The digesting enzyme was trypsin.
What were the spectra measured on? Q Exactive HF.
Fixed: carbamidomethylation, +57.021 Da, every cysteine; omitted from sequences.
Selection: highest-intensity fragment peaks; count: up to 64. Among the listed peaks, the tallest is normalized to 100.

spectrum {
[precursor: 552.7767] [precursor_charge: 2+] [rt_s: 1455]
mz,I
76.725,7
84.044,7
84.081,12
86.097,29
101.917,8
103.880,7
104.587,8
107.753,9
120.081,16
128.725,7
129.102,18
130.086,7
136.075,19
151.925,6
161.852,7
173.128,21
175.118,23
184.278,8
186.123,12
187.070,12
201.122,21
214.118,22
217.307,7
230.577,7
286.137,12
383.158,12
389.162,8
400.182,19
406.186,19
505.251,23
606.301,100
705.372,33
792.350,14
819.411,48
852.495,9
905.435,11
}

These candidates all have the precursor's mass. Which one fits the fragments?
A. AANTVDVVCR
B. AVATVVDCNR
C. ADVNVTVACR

Answer: C
Matched b and y ions by option: 1 for A, 1 for B and 9 for C.

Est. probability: 99%
Annotation: y5 (606.301); y7 (819.411); y6 (705.372); y4 (505.251); y1 (175.118); internal VN (214.118); internal VT-28 (173.128); internal VT (201.122); b4 (400.182); y3 (406.186); b4-17 (383.158); internal VN-28 (186.123); b3 (286.137); b2 (187.070); y3-17 (389.162)